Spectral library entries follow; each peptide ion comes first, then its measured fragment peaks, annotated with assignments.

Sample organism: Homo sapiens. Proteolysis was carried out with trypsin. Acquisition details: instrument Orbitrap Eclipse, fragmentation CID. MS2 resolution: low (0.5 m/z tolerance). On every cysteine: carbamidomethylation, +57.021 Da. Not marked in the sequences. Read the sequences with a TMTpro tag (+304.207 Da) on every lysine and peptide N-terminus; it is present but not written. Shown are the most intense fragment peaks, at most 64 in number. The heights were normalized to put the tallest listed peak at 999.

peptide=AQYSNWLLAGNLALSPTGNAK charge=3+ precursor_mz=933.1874
446.4 75 y(6)++
451.3 117 y(1)
489.8 62 y(7)++
641.1 97
676.5 133
693.4 62 y(4)
711.3 56
779.4 58
818.7 999 b(12)++
819.4 152
820.2 57
845.7 177
854.1 762 b(13)++
855.0 147
861.3 55
874.6 51 y(6)-NH3
877.2 72
882.0 66
889.1 73
890.3 60
891.5 739 y(6)
892.5 281 y(6) M+1
893.5 115
896.5 63
898.3 65
900.0 101
901.1 232
902.0 129
903.1 68
906.6 106
910.8 377 b(14)++
911.8 87
912.8 82
915.6 104
921.9 50
945.3 59
946.1 53
954.2 215 b(15)++
961.6 66 y(7)-NH3
977.4 60
978.5 475 y(7)
979.5 226 y(7) M+1
980.4 62
985.3 285
986.2 55
1014.9 51
1035.2 75
1053.6 63
1054.5 69 b(6)
1064.8 53
1091.7 156 y(8)
1092.7 57 y(8) M+1
1096.3 56
1125.3 54
1162.6 113 y(9)
1163.6 56 y(9) M+1
1167.5 75 b(7)
1168.6 66 b(7) M+1
1174.3 221 b(20)++
1175.4 95
1280.6 115 b(8)
1281.6 59 b(8) M+1
1351.7 98 b(9)
1352.7 59 b(9) M+1
Match confidence: 99%

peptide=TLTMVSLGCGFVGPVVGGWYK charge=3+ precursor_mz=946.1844
451.3 262 y(1)
517.0 136
554.5 161 b(8)++
605.6 367 y(8)++
614.4 557 y(2)
615.5 133 y(2) M+1
617.6 215
622.3 112
634.0 798 y(9)++
635.0 151
663.0 243 b(10)++
683.5 235 y(10)++
721.4 180
722.5 131
736.6 552 b(11)++
751.5 113 b(4)
778.6 150
786.0 999
787.1 126
800.5 202 y(3)
814.7 423 b(13)++
842.6 196
850.5 732 b(5)
851.6 215 b(5) M+1
857.5 447 y(4)
858.6 134 y(4) M+1
888.2 113
892.1 116
892.7 106
912.7 146 b(15)++
913.5 131
914.5 959 y(5)
915.6 432 y(5) M+1
962.1 197 b(16)++
962.7 132
990.7 237 b(17)++
991.8 109
994.4 117 y(16)++
1000.8 303
1013.6 241 y(6)
1014.6 107 y(6) M+1
1019.3 152 b(18)++
1032.7 130 b(7)-H2O
1044.3 129
1049.9 105
1050.7 372 b(7)
1051.7 118 b(7) M+1
1062.5 120
1107.7 106 b(8)
1112.3 328 b(19)++
1193.9 222 b(20)++
1209.7 692 y(8)
1210.7 291 y(8) M+1
1266.8 977 y(9)
1267.7 586
1268.7 151
1365.8 182 y(10)
1471.8 174 b(11)
1472.8 114 b(11) M+1
1570.9 581 b(12)
1571.9 407 b(12) M+1
1572.8 126
1627.9 224 b(13)
1628.9 148 b(13) M+1
Match confidence: 99%